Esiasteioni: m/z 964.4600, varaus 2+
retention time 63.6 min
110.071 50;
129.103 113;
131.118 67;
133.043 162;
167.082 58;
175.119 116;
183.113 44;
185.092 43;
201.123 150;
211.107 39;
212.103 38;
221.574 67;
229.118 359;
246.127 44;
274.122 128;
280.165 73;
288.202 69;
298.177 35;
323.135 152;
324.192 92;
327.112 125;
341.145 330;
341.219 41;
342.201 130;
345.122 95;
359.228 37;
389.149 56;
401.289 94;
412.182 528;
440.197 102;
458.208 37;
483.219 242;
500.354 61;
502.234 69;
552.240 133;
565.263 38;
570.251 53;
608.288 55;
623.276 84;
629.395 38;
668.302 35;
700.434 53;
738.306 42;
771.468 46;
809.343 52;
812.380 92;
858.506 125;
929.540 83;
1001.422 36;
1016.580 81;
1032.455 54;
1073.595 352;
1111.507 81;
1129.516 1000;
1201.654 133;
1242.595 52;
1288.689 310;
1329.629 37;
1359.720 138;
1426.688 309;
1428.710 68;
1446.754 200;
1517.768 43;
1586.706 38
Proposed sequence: EVIC(cam)PSIPGYGFSEASSK (99%)
Precursor error: +1.1 ppm
Cleavages seen: 9 of 17
Observed mass: 1926.905 Da
What each peak is: 608.29 [y_6+], 812.38 [y_8+], 1032.46 [y_10+], 1129.52 [y_11+], 565.26 [y_11++], 1242.60 [y_12+], 1329.63 [y_13+], 1426.69 [y_14+], 1586.71 [y_15+], 229.12 [b_2+], 342.20 [b_3+], 502.23 [b_4+], 129.10 [y_1-H2O+], 1111.51 [y_11-H2O+], 211.11 [b_2-H2O+], 324.19 [b_3-H2O+], 668.30 [b_6-H2O+], 201.12 [a_2+], 280.17 [internal PSI-H2O], 298.18 [internal PSI], 327.11 [internal C(cam)PS-H2O], 345.12 [internal C(cam)PS], 458.21 [internal IC(cam)PS], 133.04 [imm. C(cam)]

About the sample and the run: Organism of origin: Homo sapiens. Sample details: material: liver tissue; method: LC-MS/MS, Q Exactive HF. Which fragmentation method? HCD.